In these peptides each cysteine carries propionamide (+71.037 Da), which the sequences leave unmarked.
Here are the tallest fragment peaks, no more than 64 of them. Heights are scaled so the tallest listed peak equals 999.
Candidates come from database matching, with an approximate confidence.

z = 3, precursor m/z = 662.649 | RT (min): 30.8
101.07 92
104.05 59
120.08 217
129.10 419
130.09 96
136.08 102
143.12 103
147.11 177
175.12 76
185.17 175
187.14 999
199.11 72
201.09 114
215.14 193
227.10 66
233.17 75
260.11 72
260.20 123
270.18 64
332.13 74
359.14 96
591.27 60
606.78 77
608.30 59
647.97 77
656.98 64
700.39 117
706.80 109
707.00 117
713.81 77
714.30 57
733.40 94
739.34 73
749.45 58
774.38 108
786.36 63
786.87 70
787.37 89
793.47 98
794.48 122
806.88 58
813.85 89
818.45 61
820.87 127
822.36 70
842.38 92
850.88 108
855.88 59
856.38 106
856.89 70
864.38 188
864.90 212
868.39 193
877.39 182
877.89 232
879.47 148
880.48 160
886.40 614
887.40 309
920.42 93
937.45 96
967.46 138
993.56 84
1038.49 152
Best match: TIAEVGTLYPEPMAEAQK and a calcium ion in place of two protons (+37.947 Da), position not fixed by the fragments
Assignment confidence: 35%
Measured neutral mass: 1984.925 Da
Fragment annotation: imm(Q) = 101.07 | imm(M) = 104.05 | y1-H2O = 129.10 | y1-NH3 = 130.09 | imm(Y) = 136.08 | y1 = 147.11 | a2 = 187.14 | b2 = 215.14 | internal MAE = 332.13 | y7 = 774.38 | y14 2+ = 786.36 | y14 2+ isotope = 786.87 | y14 2+ 2nd isotope = 787.37 | y15 2+ = 850.88 | y16-H2O 2+ = 877.39 | y16-NH3 2+ = 877.89 | y16 2+ = 886.40

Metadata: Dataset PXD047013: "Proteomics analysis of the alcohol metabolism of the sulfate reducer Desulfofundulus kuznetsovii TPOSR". Material from Desulfofundulus sp. TPOSR was analysed. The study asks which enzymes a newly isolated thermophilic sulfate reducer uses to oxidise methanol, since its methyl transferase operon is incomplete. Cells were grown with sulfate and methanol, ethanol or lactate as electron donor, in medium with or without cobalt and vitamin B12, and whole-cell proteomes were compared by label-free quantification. Recorded for this sample: strain: TPOSR (DSM 110707); genome: GCF_011393055.1; material: cells; treatment: lactate (20 mM) as electron donor; time: mid-exponential phase. The peptides come from proteins digested with trypsin. For these measurements the instrument was Orbitrap Exploris 480 and fragmentation was done by HCD.